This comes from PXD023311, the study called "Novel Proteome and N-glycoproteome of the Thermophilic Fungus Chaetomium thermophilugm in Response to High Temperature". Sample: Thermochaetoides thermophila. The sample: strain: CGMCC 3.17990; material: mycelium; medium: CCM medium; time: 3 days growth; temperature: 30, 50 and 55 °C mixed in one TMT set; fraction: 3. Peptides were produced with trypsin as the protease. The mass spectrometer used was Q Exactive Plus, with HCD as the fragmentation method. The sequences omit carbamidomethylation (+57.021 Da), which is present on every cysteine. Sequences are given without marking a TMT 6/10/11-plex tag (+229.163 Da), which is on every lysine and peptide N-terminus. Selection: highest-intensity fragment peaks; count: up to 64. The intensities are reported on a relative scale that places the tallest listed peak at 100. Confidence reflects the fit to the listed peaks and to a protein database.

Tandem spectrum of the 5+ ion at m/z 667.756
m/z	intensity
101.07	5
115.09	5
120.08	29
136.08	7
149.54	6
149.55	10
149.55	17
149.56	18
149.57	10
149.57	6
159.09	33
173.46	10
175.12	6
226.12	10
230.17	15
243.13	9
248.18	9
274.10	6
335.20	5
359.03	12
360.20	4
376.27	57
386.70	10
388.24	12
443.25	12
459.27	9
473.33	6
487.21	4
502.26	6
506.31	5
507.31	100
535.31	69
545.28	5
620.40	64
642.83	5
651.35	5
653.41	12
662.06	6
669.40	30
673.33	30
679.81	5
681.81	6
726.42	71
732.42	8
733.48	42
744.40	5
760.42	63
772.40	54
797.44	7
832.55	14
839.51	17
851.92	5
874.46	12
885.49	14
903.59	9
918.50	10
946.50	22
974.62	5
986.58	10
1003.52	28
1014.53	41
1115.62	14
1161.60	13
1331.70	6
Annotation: 376.27 is y1 +K, 507.31 is y2 +M, 620.40 is y3 +L, 733.48 is y4 +L, 832.55 is y5 +V, 903.59 is y6 +A, 974.62 is y7 +A, 388.24 is b2 +SA, 535.31 is b3 +F, 760.42 is b5 +PQ, 946.50 is b6 +W, 1003.52 is b7 +G, 732.42 is a5, 918.50 is a6, 226.12 is int. PQ, 274.10 is int. TDG, 101.07 is imm(Q), 120.08 is imm(F), 159.09 is imm(W), 230.17 is tag ion
Putative IDs:
- SAFPQWGPTTTGGNASQVTDGAAAVLLMK, 90%
Chemical formula: C142[13C]8H238N36[15N]2O45S
Matched intensity: 52%
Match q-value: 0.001
From protein: 3-ketoacyl-CoA thiolase-like protein (CTHT_0064710, G0SG18)
Taxon: Chaetomium thermophilum
Residues the ladder does not order: S1-A2, P4-Q5, P8-A22